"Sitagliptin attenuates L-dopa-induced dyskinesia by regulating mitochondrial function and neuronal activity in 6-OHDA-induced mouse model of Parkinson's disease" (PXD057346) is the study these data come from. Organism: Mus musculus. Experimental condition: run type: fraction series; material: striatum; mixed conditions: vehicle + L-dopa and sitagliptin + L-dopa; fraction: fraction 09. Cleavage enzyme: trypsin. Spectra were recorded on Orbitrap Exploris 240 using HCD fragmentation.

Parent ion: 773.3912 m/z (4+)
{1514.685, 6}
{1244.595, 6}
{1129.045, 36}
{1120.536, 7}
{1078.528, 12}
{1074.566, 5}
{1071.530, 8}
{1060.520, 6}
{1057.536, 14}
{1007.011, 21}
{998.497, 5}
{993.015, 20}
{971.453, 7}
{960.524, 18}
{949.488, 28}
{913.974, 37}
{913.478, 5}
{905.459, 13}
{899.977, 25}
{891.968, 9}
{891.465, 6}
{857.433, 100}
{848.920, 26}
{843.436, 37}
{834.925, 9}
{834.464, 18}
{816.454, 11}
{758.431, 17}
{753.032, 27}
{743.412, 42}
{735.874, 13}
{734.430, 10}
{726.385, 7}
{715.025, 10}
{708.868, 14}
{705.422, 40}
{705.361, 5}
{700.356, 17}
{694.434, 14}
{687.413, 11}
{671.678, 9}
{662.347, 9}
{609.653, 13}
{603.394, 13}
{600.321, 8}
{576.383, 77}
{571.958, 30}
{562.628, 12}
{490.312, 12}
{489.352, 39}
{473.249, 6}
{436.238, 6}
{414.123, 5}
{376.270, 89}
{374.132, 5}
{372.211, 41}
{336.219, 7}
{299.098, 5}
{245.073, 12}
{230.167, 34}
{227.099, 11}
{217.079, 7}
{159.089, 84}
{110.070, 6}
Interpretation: (+229.16)-RLEDQFQNRAPELWEDEESLK(+229.16)
Probability: 99%
Chemical formula: C130[13C]8H214N34[15N]2O44
Theoretical neutral mass: 3089.5824 Da
Precursor mass error: -15.1 ppm
Backbone bonds with an ion: 12 of 20
Source protein: Receptor-type tyrosine-protein phosphatase N2 (Ptprn2, P80560)
Residues: 455-475
Residues whose order the peaks leave open: R1-D4, F6-R9, A10-E12
Identified fragments:
imm W	159.089
internal ES	217.079
internal PE	227.099
intact tag	230.167
internal ED	245.073
b4^2+	372.211
y1	376.270
b5^2+	436.238
y2	489.352
b12^3+	571.958
y3	576.383
b13^3+	609.653
b14^3+	671.678
y4-H2O	687.413
b9-NH3^2+	700.356
y4	705.422
b9^2+	708.868
b4-NH3	726.385
b10-NH3^2+	735.874
b4	743.412
b16^3+	753.032
y5-H2O	816.454
y5	834.464
b12-NH3^2+	848.920
b12^2+	857.433
b13-NH3^2+	905.459
b13^2+	913.974
y6	949.488
b14-NH3^2+	998.497
b14^2+	1007.011
y7-H2O	1060.520
b15^2+	1071.530
y7	1078.528
b16-NH3^2+	1120.536
b16^2+	1129.045